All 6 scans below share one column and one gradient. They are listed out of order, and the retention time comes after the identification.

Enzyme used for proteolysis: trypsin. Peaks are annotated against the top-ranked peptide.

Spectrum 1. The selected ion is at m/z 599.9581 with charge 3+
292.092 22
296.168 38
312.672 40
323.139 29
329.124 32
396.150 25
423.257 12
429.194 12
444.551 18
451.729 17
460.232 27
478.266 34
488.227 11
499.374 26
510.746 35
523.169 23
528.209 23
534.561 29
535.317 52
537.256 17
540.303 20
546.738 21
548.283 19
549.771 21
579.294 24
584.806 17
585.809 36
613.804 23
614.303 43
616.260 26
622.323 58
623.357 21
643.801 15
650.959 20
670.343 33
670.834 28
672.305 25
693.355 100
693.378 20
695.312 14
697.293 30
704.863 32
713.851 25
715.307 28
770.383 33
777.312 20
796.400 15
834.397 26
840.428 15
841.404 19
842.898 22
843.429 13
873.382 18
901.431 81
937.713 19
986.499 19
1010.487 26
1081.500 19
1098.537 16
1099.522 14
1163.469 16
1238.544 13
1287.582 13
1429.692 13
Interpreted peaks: 622.323 y(5), 693.378 y(6) +A, 840.428 y(7) +F, 1098.537 y(10) +NGS, 549.771 y(10)++, 613.804 y(12)++ +GA, 670.343 y(13)++ +L, 713.851 y(14)++ +S, 842.898 y(16)++ +EE, 548.283 y(4)-NH3, 1081.500 y(10)-NH3, 704.863 y(14)-H2O++, 834.397 y(16)-NH3++
Assignment: IEESLGANGSFAGDKFR
Certainty: confident
Runners-up: -
Recorded at 9.4 min

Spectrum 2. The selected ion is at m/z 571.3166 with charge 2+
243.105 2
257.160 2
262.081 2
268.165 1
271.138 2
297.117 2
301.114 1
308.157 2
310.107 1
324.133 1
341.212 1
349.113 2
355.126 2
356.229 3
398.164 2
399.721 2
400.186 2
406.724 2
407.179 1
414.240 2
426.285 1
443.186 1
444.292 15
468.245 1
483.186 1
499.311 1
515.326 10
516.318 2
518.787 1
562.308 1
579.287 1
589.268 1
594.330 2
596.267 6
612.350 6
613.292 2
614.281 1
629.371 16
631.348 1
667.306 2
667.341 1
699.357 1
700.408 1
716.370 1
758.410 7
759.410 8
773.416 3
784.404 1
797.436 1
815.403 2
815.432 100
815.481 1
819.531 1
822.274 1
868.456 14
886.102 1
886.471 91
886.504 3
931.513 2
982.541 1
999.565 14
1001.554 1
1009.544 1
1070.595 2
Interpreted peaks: 444.292 y(4), 515.326 y(5) +A, 629.371 y(6) +N, 758.410 y(7) +E, 815.432 y(8) +G, 886.471 y(9) +A, 999.565 y(10) +I, 1070.595 y(11) +A, 868.456 b(10), 257.160 y(2)-NH3, 612.350 y(6)-NH3, 797.436 y(8)-H2O, 982.541 y(10)-NH3, 562.308 prec-H2O++, 301.114 int GEN
Assignment: AAIAGENAGLVR
Certainty: confident
Runners-up: -
Recorded at 7.0 min

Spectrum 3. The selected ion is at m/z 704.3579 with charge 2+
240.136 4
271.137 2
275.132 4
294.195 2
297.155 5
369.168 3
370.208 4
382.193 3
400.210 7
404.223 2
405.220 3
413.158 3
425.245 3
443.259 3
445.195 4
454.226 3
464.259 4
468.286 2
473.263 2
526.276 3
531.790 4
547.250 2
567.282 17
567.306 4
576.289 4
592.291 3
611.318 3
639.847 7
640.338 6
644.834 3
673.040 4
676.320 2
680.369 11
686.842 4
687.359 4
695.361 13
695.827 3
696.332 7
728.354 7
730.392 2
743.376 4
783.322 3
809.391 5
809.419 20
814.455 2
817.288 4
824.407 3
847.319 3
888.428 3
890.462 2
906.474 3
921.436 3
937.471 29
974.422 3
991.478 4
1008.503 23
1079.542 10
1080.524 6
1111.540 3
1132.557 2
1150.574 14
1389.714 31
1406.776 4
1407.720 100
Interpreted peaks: 404.223 y(4), 567.282 y(5) +Y, 680.369 y(6) +L, 809.419 y(7) +E, 937.471 y(8) +Q, 1008.503 y(9) +A, 1079.542 y(10) +A, 1150.574 y(11) +A, 639.847 y(12)++ +K, 400.210 b(4), 728.354 b(7) +AQE, 991.478 y(9)-NH3, 1132.557 y(11)-H2O, 240.136 b(2)-H2O, 454.226 b(5)-NH3, 824.407 b(8)-NH3, 695.361 prec-H2O++, 1407.720 prec, 271.137 int AAQ
Assignment: EKAAAQELYSAAR
Certainty: confident
Runners-up: -
Recorded at 5.9 min

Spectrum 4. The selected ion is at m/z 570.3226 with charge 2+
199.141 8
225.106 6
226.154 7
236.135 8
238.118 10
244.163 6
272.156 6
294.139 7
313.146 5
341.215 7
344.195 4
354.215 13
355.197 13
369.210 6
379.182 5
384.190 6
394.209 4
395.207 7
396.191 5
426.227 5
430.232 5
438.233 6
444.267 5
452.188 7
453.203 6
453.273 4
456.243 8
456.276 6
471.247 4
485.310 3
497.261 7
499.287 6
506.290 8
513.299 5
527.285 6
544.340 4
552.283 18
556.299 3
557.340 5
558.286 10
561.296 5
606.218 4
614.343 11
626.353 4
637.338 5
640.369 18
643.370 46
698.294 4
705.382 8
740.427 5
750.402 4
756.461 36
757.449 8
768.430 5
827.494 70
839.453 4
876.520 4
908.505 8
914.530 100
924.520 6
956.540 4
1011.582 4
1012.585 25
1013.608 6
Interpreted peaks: 244.163 y(2) +PK, 485.310 y(4) +IQ, 643.370 y(6) +SA, 756.461 y(7) +I, 827.494 y(8) +A, 914.530 y(9) +S, 1011.582 y(10) +P, 506.290 y(10)++, 313.146 b(4), 384.190 b(5) +A, 768.430 b(9), 226.154 y(2)-H2O, 354.215 y(3)-H2O, 355.197 y(3)-NH3, 626.353 y(6)-NH3, 637.338 b(8)-H2O, 750.402 b(9)-H2O, 740.427 a(9), 369.210 int PSAI, 456.243 int PSAIS, 527.285 int PSAISA
Assignment: GAPSAISAIQPK
Certainty: confident
Runners-up: -
Recorded at 8.3 min

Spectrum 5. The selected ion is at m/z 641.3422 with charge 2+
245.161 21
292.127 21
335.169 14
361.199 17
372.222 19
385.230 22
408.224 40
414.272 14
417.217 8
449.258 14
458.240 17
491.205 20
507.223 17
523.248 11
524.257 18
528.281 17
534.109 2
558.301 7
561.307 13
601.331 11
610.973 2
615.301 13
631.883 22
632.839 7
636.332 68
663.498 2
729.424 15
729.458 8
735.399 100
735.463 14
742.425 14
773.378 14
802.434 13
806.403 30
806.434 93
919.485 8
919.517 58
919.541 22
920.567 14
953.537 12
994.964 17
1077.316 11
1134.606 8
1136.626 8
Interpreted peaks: 408.224 y(3) +FNK, 523.248 y(4) +D, 636.332 y(5) +L, 735.399 y(6) +V, 806.434 y(7) +A, 919.517 y(8) +L, 1134.606 y(11) +GSA, 292.127 b(3) +FGS, 458.240 b(5)-H2O
Assignment: FGSALAVLDFNK
Certainty: confident
Runners-up: -
Recorded at 15.2 min

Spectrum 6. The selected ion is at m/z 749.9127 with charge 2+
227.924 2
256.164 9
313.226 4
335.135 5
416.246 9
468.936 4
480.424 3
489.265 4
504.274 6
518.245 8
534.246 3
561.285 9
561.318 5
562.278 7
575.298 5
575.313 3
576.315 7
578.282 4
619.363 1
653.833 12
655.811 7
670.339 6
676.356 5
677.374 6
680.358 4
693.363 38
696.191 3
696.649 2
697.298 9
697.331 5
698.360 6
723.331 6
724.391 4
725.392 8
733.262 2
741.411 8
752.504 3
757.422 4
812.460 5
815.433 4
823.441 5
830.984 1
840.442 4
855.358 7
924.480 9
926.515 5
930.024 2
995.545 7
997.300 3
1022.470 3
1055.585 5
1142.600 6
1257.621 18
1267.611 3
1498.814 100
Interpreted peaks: 561.318 y(5), 724.391 y(6) +Y, 823.441 y(7) +V, 924.480 y(8) +T, 995.545 y(9) +A, 1142.600 y(10) +F, 1257.621 y(11) +D, 693.363 y(12)++ +K, 504.274 b(4), 575.313 b(5) +A, 676.356 b(6) +T, 489.265 y(9)-H2O++, 757.422 b(7)-H2O
Assignment: IKDFATVYVDTVK
Certainty: confident
Runners-up: -
Recorded at 11.0 min